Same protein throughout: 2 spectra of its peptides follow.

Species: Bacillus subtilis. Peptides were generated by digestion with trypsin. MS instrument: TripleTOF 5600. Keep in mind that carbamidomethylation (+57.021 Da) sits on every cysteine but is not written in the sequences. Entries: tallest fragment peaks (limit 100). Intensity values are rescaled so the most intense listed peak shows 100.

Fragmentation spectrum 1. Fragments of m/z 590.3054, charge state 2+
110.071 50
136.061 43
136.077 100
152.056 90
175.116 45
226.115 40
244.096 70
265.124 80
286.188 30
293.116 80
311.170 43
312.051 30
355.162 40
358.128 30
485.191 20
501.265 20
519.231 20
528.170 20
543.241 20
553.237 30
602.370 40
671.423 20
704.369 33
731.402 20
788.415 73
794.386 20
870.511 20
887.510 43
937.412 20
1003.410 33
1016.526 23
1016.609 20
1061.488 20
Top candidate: YEVGEGIEKR - near certain
Matched peaks: 136.077 imm Y, 293.116 b_2, 788.415 y_7, 175.116 y_1, 887.510 y_8, 602.370 y_5, 286.188 y_2-NH3, 1016.526 y_9, 731.402 y_6

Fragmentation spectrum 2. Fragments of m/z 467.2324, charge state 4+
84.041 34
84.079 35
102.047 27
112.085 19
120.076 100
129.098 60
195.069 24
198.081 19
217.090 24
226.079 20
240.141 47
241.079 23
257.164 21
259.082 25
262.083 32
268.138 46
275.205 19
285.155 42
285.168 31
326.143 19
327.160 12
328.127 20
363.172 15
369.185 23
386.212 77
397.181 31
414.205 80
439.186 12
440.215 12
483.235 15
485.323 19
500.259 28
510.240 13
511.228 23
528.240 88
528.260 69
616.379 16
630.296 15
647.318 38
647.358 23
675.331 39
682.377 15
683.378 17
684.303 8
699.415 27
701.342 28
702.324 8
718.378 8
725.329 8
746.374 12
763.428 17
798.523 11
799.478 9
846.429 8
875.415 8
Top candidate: RQENFAEEVM[Oxidation]NQVKK - near certain
Matched peaks: 414.205 b_3, 386.212 a_3, 528.260 b_4, 268.138 b_2-NH3, 675.331 b_5, 285.168 b_2, 397.181 b_3-NH3, 500.259 a_4, 511.228 b_4-NH3, 275.205 y_2, 763.428 y_6, 616.379 y_5, 510.240 b_4-H2O, 746.374 y_6-NH3, 846.429 y_14-H2O++, 875.415 b_7

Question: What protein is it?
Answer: Elongation factor Ts (tsf, P80700).

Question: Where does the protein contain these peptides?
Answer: YEVGEGIEKR (270-279), RQENFAEEVMNQVKK (279-293).

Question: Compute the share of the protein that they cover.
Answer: 8% of the sequence (24 out of 293 residues).